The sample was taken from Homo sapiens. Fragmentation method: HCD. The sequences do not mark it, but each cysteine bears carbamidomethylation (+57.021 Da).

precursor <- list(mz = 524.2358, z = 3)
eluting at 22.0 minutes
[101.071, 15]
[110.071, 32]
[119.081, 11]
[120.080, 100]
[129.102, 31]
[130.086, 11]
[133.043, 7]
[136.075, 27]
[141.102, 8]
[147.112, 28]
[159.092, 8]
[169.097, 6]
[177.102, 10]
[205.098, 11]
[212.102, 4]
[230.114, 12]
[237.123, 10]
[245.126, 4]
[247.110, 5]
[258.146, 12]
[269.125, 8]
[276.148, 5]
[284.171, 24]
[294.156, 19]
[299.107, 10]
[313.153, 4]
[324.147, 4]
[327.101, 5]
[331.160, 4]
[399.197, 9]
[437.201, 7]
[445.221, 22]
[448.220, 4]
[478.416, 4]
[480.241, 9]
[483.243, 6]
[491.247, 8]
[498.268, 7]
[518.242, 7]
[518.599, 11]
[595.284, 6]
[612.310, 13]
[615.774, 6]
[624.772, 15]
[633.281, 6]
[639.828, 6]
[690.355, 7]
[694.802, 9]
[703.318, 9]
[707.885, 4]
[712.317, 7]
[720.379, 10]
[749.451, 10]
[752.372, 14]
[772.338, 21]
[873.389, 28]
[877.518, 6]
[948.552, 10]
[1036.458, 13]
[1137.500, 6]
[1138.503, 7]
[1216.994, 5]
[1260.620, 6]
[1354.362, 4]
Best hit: FGTQTYTCNVDHK
Confidence in the match: firm, 99%
Next best: nothing close
PTMs: only the fixed ones
Calculated mass: 1569.6882 Da
Explained intensity: 64%
Protein: Immunoglobulin heavy constant gamma 2 (IGHG2, P01859)
Taxon: Homo sapiens
Neutral mass: 1569.686 Da
Residues whose order the peaks leave open: none
Identified fragments:
147.112: y1
284.171: y2
399.197: y3
498.268: y4
612.310: y5
772.338: y6
873.389: y7
437.201: y7^2+
1036.458: y8
1137.500: y9
633.281: y10^2+
712.317: y12^2+
205.098: b2
129.102: y1-H2O
130.086: y1-NH3
595.284: y5-NH3
624.772: y10-NH3^2+
703.318: y12-H2O^2+
177.102: a2
518.242: precursor-H2O^3+
212.102: internal TQ-H2O
230.114: internal TQ
313.153: internal TQT-H2O
331.160: internal TQT
101.071: Q immonium
110.071: H immonium
120.080: F immonium
133.043: C(cam) immonium
136.075: Y immonium
1138.503: y9 13C